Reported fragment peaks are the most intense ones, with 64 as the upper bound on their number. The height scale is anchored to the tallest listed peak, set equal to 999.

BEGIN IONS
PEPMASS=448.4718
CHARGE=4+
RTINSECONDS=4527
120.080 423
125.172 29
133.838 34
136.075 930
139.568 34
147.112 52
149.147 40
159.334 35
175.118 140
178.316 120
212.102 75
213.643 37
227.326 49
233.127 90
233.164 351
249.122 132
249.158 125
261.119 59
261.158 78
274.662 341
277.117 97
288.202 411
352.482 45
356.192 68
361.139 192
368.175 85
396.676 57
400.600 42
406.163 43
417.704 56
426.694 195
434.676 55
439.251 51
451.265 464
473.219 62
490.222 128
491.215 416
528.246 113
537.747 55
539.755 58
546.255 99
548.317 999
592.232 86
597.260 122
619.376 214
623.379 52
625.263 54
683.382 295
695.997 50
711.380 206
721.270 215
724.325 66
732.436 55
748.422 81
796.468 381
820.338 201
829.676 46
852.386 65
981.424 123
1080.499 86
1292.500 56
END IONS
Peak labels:
- y4, 548.317
- Imm-Y, 136.075
- y3, 451.265
- Imm-F, 120.080
- y2, 288.202
- a2, 233.164
- y4^2, 274.662
- internal PNE[Cation:Al]VQE, 721.270
- y5, 711.380
- y1, 175.118
- b8, 981.424
- a5, 597.260
- internal PNE[Cation:Al]VQ, 592.232
- b9, 1080.499
- b2, 261.158
- internal PN, 212.102
- y5^2, 356.192
- b6, 724.325
- b7, 852.386
- b5, 625.263
Putative peptide: IFPNEVQEVYPYLR, carrying an aluminium ion in place of three protons (+23.958 Da) at an undetermined site (probable, 90%)
Precursor neutral mass: 1789.858 Da

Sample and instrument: The study covers Yarrowia lipolytica and Rhodotorula toruloides. Conditions of this sample: strain: IFO0880; material: cells; method: label-free data-dependent acquisition, Orbitrap Fusion Lumos. Protein digestion was performed with trypsin. Note that fragmentation was by HCD.